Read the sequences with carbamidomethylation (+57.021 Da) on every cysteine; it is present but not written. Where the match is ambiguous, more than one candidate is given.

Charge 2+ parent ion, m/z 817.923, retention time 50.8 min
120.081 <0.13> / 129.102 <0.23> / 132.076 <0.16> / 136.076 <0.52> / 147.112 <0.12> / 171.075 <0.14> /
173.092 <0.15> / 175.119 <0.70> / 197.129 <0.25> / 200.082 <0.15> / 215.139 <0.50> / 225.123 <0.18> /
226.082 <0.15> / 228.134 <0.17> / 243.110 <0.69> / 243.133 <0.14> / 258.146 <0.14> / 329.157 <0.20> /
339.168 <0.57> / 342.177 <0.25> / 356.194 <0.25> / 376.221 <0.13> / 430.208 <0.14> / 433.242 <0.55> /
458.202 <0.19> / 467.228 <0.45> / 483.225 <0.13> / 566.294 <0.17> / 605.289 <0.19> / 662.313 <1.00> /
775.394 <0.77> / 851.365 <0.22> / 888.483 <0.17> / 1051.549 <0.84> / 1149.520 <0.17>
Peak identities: 129.10 y1-H2O; 136.08 imm(Y); 147.11 y1; 215.14 a2; 225.12 b2-H2O; 228.13 int IN; 243.11 int NQ; 243.13 b2; 258.15 y2-NH3; 339.17 b3-H2O; 342.18 int NQV; 356.19 int INQ; 376.22 y3; 433.24 y4; 467.23 b4-H2O; 566.29 b5-H2O; 605.29 y6; 662.31 y7; 775.39 y8; 888.48 y9; 1051.55 y10
Possible identities:
1. EINQVYIIGGDGTQK, confident, 99%
Chemical formula: C71H115N19O25; Bonds covered: 9 of 14; Observed mass: 1633.831 Da; Order not fixed by the main ion series: E1-I2, N3-V5, G10-D11, T13-Q14

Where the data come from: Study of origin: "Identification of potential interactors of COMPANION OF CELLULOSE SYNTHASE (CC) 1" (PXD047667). The sample is from Arabidopsis thaliana. The peptides come from proteins digested with trypsin. The instrument in this experiment was Q Exactive HF; ions were fragmented by HCD.